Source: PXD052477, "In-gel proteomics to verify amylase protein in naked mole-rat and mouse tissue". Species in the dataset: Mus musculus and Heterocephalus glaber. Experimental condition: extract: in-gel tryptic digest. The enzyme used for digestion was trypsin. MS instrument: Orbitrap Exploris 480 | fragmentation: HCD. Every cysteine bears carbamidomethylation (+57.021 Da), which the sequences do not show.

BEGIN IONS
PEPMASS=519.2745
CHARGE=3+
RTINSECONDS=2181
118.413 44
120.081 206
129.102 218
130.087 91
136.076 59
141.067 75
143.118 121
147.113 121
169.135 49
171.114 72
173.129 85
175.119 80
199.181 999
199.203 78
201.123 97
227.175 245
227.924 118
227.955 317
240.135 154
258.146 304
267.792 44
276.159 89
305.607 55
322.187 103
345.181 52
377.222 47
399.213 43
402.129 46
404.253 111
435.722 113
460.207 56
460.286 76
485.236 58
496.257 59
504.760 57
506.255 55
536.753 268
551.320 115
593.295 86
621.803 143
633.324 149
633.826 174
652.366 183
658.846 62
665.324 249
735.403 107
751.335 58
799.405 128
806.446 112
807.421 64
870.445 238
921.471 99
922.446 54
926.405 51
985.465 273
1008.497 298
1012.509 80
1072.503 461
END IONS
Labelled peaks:
y1 +K 147.113
y2 +E 276.159
y3 +K 404.253
y4 +F 551.320
y5 +T 652.366
y6 +M[Oxidation] 799.405
y7 +A 870.445
y7 2+ 435.722
y8 +D 985.465
y9 +S 1072.503
y9 2+ 536.753
y10 2+ +L 593.295
y11 2+ +G 621.803
y12 2+ +S 665.324
b2 +LL 227.175
y1-H2O 129.102
y1-NH3 130.087
y2-H2O 258.146
y6-CH4SO 735.403
y7-CH4SO 806.446
y8-CH4SO 921.471
y9-CH4SO 1008.497
y12-CH4SO 2+ 633.324
a2 199.181
GL-CO internal 143.118
GL internal 171.114
LS-CO internal 173.129
LS internal 201.123
TFK internal 377.222
immonium F 120.081
y12-CH4SO 2+ isotope 633.826
Possible peptides:
1. LLSGLSDAM[Oxidation]TFKEK: 0.99
Mass error: +3.4 ppm
Backbone bonds with an ion: 12 of 13
Protein: glucuronosyltransferase (LOC101700403, A0AAX6Q8V1)
Position in protein: 230-243
Organism: Heterocephalus glaber
Residues the ladder does not order: none